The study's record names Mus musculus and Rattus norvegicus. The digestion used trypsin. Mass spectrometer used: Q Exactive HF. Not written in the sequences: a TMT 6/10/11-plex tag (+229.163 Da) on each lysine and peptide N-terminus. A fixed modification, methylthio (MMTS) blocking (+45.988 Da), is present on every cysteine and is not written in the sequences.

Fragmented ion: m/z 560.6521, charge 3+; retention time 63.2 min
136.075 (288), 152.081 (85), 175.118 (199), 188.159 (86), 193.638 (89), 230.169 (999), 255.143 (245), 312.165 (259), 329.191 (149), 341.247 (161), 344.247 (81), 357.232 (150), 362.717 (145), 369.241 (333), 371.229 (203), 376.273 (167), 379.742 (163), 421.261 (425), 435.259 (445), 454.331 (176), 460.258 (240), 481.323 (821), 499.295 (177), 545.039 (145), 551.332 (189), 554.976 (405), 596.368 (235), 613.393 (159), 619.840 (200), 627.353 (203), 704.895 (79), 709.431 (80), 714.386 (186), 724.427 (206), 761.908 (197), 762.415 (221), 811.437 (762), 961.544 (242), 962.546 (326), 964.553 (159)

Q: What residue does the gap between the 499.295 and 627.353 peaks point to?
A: Here the gap is 128.058, a match for glutamine (Q) with its residue mass of 128.059.

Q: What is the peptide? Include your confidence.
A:
* RLNQQPSQGLGPR, probability 0.99

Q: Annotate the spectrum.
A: 175.118 y1 | 329.191 y3 | 499.295 y5 | 627.353 y6 | 714.386 y7 | 811.437 y8 | 193.638 b1 2+ | 613.393 b3 | 371.229 b4 2+ | 435.259 b5 2+ | 619.840 b9 2+ | 704.895 b11 2+ | 255.143 y2-NH3 | 312.165 y3-NH3 | 596.368 b3-NH3 | 724.427 b4-NH3 | 362.717 b4-NH3 2+ | 554.976 prec-NH3 3+ | 230.169 intact tag

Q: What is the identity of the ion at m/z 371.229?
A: For m/z 371.229, the assignment is b4 2+: the first 4 residues (RLNQ), charge 2+.

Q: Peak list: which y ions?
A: y1, y3, y5, y6, y7 and y8.